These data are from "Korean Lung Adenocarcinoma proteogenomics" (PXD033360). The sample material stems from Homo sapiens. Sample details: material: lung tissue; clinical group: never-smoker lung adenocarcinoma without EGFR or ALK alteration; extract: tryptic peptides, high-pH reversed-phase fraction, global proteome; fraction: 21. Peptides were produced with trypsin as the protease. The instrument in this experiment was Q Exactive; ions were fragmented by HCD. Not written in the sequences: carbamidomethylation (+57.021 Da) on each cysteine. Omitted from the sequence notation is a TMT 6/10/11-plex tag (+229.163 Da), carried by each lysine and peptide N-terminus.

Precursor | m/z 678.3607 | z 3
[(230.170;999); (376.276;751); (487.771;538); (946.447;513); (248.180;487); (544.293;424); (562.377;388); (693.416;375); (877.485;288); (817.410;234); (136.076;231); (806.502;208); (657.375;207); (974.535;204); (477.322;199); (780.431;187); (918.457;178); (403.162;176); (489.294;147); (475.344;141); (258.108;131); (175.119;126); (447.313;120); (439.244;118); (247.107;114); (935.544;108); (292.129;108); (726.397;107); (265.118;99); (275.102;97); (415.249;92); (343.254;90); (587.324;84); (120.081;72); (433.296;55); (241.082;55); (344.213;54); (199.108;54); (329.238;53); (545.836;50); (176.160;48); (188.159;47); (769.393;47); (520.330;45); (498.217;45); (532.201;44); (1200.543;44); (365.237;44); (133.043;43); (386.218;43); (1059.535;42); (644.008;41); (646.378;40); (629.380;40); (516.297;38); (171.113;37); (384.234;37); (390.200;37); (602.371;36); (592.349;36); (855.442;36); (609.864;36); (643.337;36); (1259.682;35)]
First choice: NAELCEIPPTSDTK
Est. probability: 0.99
Lower-ranked matches: none found
PTMs: only the fixed ones
Elemental formula: C81[13C]8H147N19[15N]2O30S
Error: +2.5 ppm
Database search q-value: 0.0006
Protein match: UBX domain-containing protein 4 (UBXN4, Q92575)
Protein's organism: Homo sapiens
Precursor neutral mass: 2032.060 Da
Peak annotations:
mz,ion
133.043,Imm-C(cam)
171.113,internal-PT-CO
199.108,internal-PT
230.170,intact tag
344.213,b1
376.276,y1
403.162,internal-ELC
415.249,b2
439.244,y6 2+
477.322,y2
487.771,y7 2+
498.217,internal-PPTSD
516.297,a3
544.293,b3
592.349,y3
629.380,a4
657.375,b4
780.431,y5
817.410,b5
877.485,y6
918.457,a6
946.447,b6
974.535,y7
1059.535,b7